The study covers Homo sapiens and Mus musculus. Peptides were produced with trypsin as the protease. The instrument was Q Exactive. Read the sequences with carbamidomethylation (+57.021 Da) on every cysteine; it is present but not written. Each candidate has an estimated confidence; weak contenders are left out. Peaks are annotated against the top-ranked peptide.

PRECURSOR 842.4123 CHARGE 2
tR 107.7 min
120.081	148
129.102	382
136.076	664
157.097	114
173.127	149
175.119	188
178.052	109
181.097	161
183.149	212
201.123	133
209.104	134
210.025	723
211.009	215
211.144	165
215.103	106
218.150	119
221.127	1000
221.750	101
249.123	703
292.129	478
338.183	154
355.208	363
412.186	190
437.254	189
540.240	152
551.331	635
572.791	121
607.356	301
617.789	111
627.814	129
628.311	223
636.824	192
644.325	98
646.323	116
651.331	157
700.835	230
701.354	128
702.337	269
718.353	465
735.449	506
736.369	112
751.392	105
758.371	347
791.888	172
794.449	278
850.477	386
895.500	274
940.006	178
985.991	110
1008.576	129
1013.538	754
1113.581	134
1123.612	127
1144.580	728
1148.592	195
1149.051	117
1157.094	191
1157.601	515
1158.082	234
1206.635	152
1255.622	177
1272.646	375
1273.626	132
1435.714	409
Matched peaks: 175.119 [y1]; 338.183 [y2]; 437.254 [y3]; 607.356 [y5]; 735.449 [y6]; 850.477 [y7]; 1013.538 [y8]; 1144.580 [y9]; 572.791 [y9++]; 1272.646 [y10]; 636.824 [y10++]; 1435.714 [y11]; 718.353 [y11++]; 791.888 [y12++]; 249.123 [b2]; 412.186 [b3]; 540.240 [b4]; 1255.622 [y10-NH3]; 627.814 [y10-H2O++]; 628.311 [y10-NH3++]; 221.127 [a2]; 292.129 [internal YQ]; 120.081 [imm F]; 136.076 [imm Y]
Best hit: TFYQMYDKGLVYR - 0.99
PTMs: none
Calculated monoisotopic mass: 1682.8127 Da
Intensity explained: 52%
Backbone bonds with an ion: 11 of 12
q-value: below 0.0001
Protein match: Isoleucine--tRNA ligase, mitochondrial (IARS2, Q9NSE4)
Neutral mass: 1682.810 Da